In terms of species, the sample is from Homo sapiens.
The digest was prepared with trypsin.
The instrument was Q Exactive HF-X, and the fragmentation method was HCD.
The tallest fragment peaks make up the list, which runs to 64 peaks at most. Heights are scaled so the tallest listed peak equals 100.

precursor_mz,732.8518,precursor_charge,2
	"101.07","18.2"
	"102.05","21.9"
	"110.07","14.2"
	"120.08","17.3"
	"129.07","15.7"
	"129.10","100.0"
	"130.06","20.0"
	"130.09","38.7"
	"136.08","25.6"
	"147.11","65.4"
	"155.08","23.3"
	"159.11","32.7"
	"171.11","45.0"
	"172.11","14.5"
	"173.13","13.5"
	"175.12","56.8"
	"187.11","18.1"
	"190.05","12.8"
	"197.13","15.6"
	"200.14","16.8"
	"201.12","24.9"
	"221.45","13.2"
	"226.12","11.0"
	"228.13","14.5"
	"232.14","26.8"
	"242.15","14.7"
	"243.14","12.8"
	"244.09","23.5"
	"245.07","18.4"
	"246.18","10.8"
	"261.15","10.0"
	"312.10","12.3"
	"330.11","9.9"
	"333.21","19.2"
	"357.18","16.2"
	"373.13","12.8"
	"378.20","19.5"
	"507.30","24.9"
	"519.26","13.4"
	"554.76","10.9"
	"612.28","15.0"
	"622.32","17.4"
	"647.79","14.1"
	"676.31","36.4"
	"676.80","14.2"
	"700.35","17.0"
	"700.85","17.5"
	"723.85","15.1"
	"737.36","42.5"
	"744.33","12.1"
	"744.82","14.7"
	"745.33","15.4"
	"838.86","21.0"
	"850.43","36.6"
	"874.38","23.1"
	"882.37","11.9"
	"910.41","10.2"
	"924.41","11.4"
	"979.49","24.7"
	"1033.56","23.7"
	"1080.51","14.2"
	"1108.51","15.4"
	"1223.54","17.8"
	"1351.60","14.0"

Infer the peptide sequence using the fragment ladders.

Charge 2+ and m/z 732.8518 put the neutral mass of the precursor at 1463.689 Da.

y ions read from the C-terminal end; the starting point is water plus a proton (19.018):
y1 175.12: +156.10 = R
y2 232.14: +57.02 = G
y4 507.30: +275.16 = possibly F + K
y5 622.32: +115.02 = D
y6 737.36: +115.04 = D
y7 850.43: +113.07 = L/I
y8 979.49: +129.06 = E
y10 1223.54: +244.05 = possibly D + E
y 1351.60: +128.06 = possibly Q, or A + G
Spacing between the final y ion and MH+: 113.10 = L/I

b series, N-terminal end first, starting from the mass of a proton (1.007):
b2 171.11: +170.10 = possibly A + V, or G + L/I
b3 242.15: +71.04 = A
b4 357.18: +115.03 = D

Across the two ladders, b 171.11 to the complement of y 1351.60: 57.01 = G
Across the two ladders, b 357.18 to the complement of y 979.49: 129.03 = E

So far the sequence reads LGADEELDD[275.16 Da]GR, with masses in place of the unread parts. L stands for leucine or isoleucine, which have the same mass.

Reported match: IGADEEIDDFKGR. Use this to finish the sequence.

275.16 = FK (calculated 275.163)
Whole peptide: calculated 1463.689 Da, measured 1463.689.

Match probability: 99%
Matched peaks:
102.05 imm. E
120.08 imm. F
171.11 b2+
175.12 y1+
232.14 y2+
242.15 b3+
244.09 internal GAD
357.18 b4+
373.13 internal GADE
507.30 y4+
554.76 y9++
612.28 y10++
622.32 y5+
647.79 y11++
676.31 y12++
723.85 precursor-H2O++
737.36 y6+
850.43 y7+
979.49 y8+
1108.51 y9+
1223.54 y10+
1351.60 y12+